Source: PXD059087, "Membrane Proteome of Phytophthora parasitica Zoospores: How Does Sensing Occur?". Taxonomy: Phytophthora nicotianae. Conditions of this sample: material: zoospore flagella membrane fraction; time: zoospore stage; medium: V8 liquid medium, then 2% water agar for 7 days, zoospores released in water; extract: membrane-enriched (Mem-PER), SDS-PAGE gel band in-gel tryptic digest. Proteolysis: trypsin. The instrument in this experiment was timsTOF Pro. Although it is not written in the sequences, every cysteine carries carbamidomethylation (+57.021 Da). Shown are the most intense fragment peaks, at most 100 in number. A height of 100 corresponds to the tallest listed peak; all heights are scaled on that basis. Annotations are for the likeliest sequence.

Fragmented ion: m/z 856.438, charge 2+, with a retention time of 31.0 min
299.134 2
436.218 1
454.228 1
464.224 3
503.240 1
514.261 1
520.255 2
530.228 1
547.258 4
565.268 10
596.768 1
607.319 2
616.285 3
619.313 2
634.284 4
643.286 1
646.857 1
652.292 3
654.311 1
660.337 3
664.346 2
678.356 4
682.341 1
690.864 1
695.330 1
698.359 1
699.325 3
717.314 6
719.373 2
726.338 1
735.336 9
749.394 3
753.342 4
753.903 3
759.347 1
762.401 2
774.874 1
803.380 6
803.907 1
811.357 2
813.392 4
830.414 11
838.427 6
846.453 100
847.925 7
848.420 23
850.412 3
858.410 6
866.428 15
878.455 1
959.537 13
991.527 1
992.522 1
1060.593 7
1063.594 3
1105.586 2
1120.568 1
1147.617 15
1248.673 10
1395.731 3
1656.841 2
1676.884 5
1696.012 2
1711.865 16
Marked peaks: 607.32 -> y5, 678.36 -> y6 +A, 749.39 -> y7 +A, 846.45 -> y8 +P, 959.54 -> y9 +I, 1060.59 -> y10 +T, 1147.62 -> y11 +S, 1248.67 -> y12 +T, 1395.73 -> y13 +F, 698.36 -> y13^2, 762.40 -> y14^2 +Q, 565.27 -> b5, 652.29 -> b6 +S, 753.34 -> b7 +T, 866.43 -> b8 +I, 660.34 -> y6-H2O, 803.91 -> y15-H2O^2, 299.13 -> b3-H2O, 547.26 -> b5-H2O, 634.28 -> b6-H2O, 735.34 -> b7-H2O, 848.42 -> b8-H2O, 838.43 -> a8, 847.93 -> prec-NH3^2, 1711.87 -> prec
Matches:
  STQFTSTIPAASIMTR: 99%
Bond coverage: 10 of 15
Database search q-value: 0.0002
Residues the ladder does not order: S1-T2, S12-R16